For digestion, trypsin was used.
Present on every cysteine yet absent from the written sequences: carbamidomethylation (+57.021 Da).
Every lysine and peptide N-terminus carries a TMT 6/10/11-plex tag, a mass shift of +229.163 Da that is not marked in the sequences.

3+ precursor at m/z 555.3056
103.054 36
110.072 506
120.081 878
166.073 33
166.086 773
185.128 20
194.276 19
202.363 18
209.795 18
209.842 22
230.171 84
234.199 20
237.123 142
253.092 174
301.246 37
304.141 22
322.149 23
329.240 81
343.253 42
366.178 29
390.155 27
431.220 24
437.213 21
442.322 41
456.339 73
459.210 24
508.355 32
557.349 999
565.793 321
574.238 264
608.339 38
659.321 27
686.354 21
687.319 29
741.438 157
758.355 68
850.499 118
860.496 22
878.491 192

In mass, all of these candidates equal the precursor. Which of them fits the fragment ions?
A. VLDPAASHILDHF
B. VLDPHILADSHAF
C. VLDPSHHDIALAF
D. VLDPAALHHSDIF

Answer: C
Matching the b and y ions to the spectrum gives 4 for A, 5 for B, 8 for C and 4 for D.

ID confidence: confident
Marked peaks:
H immonium	110.072
F immonium	120.081
y_1	166.086
int IA	185.128
tag ion	230.171
y_2	237.123
int HD	253.092
a_1	301.246
int PSH-H2O	304.141
int PSH	322.149
b_1	329.240
int HDI	366.178
int HHD	390.155
int HDIA	437.213
b_2	442.322
int PSHH	459.210
b_3	557.349
b_8++	565.793
int PSHHD	574.238
int PSHHDI	687.319
b_5	741.438
a_6	850.499
b_6	878.491